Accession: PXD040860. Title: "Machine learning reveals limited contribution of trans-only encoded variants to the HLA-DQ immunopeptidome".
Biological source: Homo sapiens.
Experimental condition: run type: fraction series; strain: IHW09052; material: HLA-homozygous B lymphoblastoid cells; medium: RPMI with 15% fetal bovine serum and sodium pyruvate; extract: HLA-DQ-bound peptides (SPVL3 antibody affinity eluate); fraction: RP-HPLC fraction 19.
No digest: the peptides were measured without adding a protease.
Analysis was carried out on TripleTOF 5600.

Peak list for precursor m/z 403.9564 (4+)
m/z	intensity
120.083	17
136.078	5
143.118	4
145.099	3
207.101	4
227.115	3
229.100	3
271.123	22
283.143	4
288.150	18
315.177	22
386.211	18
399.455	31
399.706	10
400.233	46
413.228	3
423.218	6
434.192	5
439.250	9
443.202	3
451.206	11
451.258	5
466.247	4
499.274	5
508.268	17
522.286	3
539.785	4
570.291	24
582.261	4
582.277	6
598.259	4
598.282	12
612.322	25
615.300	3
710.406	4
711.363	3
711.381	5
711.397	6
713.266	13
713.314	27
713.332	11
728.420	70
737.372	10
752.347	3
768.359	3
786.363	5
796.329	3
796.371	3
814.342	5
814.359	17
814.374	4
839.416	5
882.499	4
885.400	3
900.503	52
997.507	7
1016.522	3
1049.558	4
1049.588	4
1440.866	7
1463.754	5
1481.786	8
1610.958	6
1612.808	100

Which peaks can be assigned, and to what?
386.211: y4; 315.177: y6^2 +SR; 728.420: y7 +V; 400.233: y8^2 +A; 900.503: y9 +T; 508.268: y10^2 +D; 1481.786: y13 +RYF; 288.150: b2 +MR; 451.206: b3 +Y; 598.282: b4 +F; 713.314: b5 +D; 814.359: b6 +T; 885.400: b7 +A; 443.202: b7^2; 612.322: y6-NH3; 710.406: y7-H2O; 711.397: y7-NH3; 882.499: y9-H2O; 997.507: y10-H2O; 1463.754: y13-H2O; 271.123: b2-NH3; 434.192: b3-NH3; 423.218: a3; 570.291: a4; 786.363: a6; 399.455: precursor-H2O^4; 399.706: precursor-NH3^4; 1612.808: precursor; 120.083: imm. F; 136.078: imm. Y

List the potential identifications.
1. MRYFDTAVSRPGRG (prob. 99%)